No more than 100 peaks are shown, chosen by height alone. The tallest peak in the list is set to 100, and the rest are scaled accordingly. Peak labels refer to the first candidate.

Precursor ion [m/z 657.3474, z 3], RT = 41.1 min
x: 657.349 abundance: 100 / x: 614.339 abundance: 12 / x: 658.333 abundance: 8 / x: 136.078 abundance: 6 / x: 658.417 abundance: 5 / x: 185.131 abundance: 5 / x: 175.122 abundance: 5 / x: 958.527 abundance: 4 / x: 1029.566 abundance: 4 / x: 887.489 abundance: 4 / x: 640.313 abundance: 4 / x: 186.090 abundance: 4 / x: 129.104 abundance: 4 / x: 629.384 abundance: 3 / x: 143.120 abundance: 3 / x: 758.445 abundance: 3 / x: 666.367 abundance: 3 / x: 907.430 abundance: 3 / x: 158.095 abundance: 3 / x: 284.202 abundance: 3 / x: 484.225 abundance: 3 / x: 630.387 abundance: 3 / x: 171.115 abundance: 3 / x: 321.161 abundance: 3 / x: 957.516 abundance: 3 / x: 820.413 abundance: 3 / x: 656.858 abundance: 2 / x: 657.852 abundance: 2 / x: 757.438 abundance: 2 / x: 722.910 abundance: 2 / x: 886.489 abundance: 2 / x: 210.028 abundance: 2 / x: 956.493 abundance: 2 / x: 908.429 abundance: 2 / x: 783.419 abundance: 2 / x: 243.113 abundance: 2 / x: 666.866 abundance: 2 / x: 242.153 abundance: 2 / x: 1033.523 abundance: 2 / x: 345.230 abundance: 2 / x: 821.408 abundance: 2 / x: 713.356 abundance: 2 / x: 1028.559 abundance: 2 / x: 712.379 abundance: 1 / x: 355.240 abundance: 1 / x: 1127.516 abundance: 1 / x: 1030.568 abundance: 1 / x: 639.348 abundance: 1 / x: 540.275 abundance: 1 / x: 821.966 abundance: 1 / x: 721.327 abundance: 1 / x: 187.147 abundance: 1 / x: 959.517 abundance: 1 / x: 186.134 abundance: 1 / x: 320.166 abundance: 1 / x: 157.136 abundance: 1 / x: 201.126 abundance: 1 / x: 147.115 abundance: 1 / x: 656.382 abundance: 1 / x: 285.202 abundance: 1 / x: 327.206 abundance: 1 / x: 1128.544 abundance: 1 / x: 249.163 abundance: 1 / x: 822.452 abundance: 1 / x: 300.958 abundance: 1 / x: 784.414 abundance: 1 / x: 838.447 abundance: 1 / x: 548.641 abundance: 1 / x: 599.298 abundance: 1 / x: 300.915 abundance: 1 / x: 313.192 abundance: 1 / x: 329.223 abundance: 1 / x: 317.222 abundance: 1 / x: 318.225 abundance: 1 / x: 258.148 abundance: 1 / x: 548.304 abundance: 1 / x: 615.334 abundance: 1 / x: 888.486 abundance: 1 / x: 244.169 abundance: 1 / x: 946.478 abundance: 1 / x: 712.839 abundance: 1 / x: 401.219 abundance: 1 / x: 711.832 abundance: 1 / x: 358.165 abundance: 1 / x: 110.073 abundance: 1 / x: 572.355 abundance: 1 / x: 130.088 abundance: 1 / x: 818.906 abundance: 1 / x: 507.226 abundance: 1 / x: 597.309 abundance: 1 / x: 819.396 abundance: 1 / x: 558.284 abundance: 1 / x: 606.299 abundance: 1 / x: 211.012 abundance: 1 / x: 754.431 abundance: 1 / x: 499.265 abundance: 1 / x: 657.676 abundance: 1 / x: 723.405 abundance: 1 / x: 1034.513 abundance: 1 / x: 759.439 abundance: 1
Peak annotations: immonium Y (136.078), y1-H2O (129.104), b8-H2O (820.413), y7 (783.419), y9 (1033.523), y6 (712.379), y1 (147.115), b8 (838.447), y5 (599.298), y8 (946.478), immonium H (110.073), y1-NH3 (130.088), y10-NH3²⁺ (558.284)
Leading candidate: KTGYSISTVSYALNNSHK (fairly high, 90%)
PTMs: none
Formula: C86H136N24O29
Error: +15.1 ppm
Intensity explained: 8%
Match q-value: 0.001
Measured neutral mass: 1969.020 Da
Order not fixed by the main ion series: K1-T8, N14-H17
Looks chimeric with: LAVAAEQGGAVGIR (2+, m/z 656.38): y1 (175.122), b2 (185.131), b3 (284.202), y3 (345.230), b4 (355.240), y6 (572.355), y8 (757.438), y9 (886.489), y10 (957.516), y11 (1028.559)

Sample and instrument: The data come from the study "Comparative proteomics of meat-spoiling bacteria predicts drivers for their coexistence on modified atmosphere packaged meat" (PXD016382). Recorded for this sample: material: bacterial cells; medium: meat simulation medium; time: exponential growth phase. The peptides result from digestion with trypsin. Spectra were recorded on Q Exactive HF-X using HCD fragmentation.